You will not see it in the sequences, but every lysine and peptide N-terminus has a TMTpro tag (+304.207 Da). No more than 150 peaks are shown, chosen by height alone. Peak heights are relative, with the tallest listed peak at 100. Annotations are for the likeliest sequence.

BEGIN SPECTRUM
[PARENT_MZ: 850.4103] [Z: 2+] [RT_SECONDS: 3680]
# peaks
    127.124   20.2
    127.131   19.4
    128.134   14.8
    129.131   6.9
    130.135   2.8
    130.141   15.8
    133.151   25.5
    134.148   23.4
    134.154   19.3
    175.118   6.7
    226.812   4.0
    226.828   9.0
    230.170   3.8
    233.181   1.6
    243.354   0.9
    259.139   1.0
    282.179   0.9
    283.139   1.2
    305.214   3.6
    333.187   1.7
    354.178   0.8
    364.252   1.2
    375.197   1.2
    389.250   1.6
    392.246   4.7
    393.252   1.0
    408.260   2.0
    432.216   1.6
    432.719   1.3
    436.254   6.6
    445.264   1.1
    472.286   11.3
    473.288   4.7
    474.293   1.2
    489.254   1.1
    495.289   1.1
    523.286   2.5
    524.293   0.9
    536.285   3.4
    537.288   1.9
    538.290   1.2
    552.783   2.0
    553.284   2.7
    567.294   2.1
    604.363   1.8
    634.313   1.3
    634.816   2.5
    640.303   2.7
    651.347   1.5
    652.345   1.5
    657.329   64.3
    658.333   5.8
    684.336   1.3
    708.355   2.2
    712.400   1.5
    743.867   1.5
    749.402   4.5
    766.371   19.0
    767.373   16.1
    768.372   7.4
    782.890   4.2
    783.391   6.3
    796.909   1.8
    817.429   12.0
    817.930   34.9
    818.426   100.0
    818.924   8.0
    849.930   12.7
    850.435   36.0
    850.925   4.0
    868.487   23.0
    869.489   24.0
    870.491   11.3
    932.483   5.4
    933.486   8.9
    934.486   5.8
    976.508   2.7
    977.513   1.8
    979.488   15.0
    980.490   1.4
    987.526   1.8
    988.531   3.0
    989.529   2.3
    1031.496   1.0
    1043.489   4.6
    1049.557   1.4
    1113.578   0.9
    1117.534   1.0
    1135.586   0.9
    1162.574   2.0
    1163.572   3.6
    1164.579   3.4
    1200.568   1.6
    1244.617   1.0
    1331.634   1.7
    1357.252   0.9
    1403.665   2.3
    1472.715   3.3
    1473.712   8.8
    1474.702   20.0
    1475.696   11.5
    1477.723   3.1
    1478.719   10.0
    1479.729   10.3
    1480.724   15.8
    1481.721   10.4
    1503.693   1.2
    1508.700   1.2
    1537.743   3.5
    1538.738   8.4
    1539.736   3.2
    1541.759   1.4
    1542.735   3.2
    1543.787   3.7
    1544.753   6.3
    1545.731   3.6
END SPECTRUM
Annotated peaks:
y6: 657.33
tag reporter: 133.15
tag reporter: 134.15
tag reporter: 127.12
tag reporter: 127.13
tag reporter: 134.15
tag reporter: 130.14
b6-CH4SO: 979.49
tag reporter: 128.13
tag reporter: 129.13
y1: 175.12
b1: 436.25
y6+i: 658.33
b6: 1043.49
whole tag: 305.21
tag reporter: 130.14
y6-NH3: 640.30
a1: 408.26
y11-CH4SO: 1200.57
b6-CH4SO+i: 980.49
b3: 684.34
y3: 375.20
y10: 1117.53
Interpretation: MM[+15.9949]TMLDPANAER
Estimated confidence: likely
Not ruled out: MMTM[+15.9949]LDPANAER, long shot; M[+15.9949]MTMLDPANAER, long shot
Positional isomers that this scan does not fully resolve.
Likely co-fragmented peptide: SMQDPIADM[+15.9949]LTR (2+, m/z 849.43): y3 389.25, b2 523.29, y4 536.29, b3 651.35, b4 766.37, y8 932.48, b6 976.51, b8 1162.57

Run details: Digestion: trypsin. For these measurements the instrument was Orbitrap Fusion Lumos.